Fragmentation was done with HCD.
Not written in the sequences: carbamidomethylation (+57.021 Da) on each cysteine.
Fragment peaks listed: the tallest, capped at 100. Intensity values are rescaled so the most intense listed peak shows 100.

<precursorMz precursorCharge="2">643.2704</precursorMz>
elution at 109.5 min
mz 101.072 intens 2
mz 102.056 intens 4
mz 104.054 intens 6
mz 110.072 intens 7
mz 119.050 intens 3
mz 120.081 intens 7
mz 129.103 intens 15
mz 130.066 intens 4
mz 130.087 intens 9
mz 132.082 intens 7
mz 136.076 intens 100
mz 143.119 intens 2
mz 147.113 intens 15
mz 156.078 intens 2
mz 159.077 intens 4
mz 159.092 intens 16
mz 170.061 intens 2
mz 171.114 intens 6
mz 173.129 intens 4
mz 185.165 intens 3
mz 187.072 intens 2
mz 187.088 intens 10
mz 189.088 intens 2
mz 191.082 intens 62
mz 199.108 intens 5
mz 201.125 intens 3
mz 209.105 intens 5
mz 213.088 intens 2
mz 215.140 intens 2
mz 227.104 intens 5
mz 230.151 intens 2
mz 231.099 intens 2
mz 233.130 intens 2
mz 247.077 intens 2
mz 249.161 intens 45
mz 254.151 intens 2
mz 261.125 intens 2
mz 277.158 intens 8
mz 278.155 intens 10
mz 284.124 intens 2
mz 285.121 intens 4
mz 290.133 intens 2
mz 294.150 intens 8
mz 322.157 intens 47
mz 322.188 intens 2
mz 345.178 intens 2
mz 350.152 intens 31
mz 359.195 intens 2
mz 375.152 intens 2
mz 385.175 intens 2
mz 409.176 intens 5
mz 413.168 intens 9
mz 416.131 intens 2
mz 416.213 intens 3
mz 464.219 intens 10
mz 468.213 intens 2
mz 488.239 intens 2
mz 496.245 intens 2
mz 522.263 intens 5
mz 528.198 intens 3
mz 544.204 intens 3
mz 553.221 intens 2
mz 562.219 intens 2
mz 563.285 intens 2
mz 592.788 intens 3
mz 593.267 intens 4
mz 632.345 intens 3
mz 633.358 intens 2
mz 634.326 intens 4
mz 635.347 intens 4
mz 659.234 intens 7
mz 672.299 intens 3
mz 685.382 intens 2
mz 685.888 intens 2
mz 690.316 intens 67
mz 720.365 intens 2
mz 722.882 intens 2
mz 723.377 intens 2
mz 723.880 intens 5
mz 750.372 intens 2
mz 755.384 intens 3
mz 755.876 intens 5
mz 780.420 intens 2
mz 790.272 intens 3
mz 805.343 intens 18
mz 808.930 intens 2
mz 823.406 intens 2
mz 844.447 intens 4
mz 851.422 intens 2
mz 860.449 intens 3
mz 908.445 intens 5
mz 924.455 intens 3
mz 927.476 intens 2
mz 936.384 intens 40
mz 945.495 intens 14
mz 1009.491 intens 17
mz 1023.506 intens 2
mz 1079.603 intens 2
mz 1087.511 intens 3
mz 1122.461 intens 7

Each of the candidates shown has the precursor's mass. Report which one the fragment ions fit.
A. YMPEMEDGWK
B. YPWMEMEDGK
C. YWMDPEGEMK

C - YWMDPEGEMK. Looking at matched b and y ions, we get 2 for A, 3 for B and 9 for C.

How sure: 0.99
Fragment annotation:
136.08	imm. Y
690.32	y6+
322.16	a2+
936.38	y8+
350.15	b2+
805.34	y7+
159.09	imm. W
129.10	y1-H2O+
147.11	y1+
278.16	y2+
464.22	y4+
413.17	internal PEGE
130.09	y1-NH3+
1122.46	y9+
104.05	imm. M
227.10	internal PE
199.11	internal PE-CO
102.06	imm. E
159.08	internal EG-CO
593.27	y5+
672.30	y6-H2O+
284.12	internal PEG
213.09	internal DP
553.22	y9-NH3++
247.08	internal MD
261.13	y2-NH3+
187.07	internal EG